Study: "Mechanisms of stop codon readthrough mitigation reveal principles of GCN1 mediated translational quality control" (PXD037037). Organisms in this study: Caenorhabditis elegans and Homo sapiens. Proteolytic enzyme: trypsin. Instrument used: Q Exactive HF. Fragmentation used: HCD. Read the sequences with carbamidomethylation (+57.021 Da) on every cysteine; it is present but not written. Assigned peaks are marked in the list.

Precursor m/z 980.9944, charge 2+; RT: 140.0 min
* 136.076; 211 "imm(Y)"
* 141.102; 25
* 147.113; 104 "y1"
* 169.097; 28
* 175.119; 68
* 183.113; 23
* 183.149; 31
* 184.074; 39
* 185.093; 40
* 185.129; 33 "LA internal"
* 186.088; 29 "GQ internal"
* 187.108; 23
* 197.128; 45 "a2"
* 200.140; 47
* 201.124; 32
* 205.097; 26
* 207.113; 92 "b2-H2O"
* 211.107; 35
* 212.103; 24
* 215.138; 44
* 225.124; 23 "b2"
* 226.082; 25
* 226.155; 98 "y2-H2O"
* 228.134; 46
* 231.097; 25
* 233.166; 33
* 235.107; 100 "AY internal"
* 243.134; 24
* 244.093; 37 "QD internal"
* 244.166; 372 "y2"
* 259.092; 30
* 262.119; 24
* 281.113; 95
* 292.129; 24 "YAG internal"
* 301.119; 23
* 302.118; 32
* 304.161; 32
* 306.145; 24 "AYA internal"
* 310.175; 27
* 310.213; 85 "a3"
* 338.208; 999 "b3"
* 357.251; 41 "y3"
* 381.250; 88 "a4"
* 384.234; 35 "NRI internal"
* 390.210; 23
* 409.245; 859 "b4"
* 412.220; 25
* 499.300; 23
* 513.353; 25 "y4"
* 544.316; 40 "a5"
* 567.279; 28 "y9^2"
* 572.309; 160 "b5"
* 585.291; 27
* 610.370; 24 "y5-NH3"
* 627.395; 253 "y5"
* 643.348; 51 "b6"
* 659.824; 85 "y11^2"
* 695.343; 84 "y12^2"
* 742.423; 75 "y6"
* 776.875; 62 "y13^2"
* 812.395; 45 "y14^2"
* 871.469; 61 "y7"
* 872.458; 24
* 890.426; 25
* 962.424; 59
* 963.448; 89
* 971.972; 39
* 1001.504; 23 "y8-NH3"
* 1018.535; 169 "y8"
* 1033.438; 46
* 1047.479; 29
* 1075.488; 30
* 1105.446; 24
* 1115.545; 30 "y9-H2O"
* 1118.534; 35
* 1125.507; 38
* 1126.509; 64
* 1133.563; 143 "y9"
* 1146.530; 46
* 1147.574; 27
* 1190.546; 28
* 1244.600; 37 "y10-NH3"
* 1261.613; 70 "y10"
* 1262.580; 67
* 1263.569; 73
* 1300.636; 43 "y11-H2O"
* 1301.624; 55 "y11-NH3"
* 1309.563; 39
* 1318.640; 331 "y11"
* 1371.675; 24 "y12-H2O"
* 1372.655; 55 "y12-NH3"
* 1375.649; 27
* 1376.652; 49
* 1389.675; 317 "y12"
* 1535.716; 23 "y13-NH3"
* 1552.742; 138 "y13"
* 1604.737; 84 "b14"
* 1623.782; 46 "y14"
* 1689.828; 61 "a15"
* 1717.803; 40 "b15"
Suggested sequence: (pyro)-QILAYAGQDFEDNRIPK (99%)
Calculated mass: 1959.9690 Da
Error: +2.7 ppm
Intensity explained: 76%
Protein: Probable glutathione S-transferase 7 (gst-7, P91253)
Position in protein: 20-36
Precursor neutral mass: 1959.974 Da
Order taken from the database: Q1-I2